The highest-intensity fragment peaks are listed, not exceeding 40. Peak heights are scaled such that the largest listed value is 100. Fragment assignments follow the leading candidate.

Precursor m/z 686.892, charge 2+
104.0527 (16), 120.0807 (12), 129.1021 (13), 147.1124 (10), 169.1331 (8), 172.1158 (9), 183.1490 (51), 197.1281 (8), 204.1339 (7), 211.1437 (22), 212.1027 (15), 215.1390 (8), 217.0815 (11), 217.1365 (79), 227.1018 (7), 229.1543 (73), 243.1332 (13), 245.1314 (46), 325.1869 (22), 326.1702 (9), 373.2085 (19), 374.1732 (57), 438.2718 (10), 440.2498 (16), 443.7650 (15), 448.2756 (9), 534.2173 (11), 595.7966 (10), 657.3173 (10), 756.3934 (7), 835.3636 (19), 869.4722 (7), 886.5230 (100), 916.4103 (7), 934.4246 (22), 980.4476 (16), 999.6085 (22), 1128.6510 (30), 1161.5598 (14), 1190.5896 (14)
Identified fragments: 147.1124 y1 +K | 448.2756 y4 +TLS | 886.5230 y8 | 443.7650 y8++ | 999.6085 y9 +L | 1128.6510 y10 +E | 245.1314 b2 +ML | 374.1732 b3 +E | 129.1021 y1-H2O | 217.1365 a2 | 183.1490 LP-CO internal | 197.1281 LT-H2O internal | 211.1437 LP internal | 215.1390 LT internal | 227.1018 PE internal | 243.1332 LE internal | 326.1702 PEV internal | 104.0527 imm. M
Candidates:
1) MLELPEVLTLSK (fairly high, 90%)
Modified residues: none
Elemental formula: C62H109N13O19S
Intensity explained: 60%
Backbone bonds with an ion: 5 of 11
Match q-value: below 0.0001
Further peaks fit a co-eluting peptide: AGDTVNVVLPLGNGFTMPEK (3+), giving 373.2085 y3 | 657.3173 b7 | 869.4722 b9 | 980.4476 y9 | 1190.5896 y11

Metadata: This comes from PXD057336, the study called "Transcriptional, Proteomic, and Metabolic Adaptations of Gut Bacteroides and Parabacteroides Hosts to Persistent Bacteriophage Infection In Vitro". The digest was prepared with trypsin. Instrument: Orbitrap Exploris 480 (fragmentation by HCD).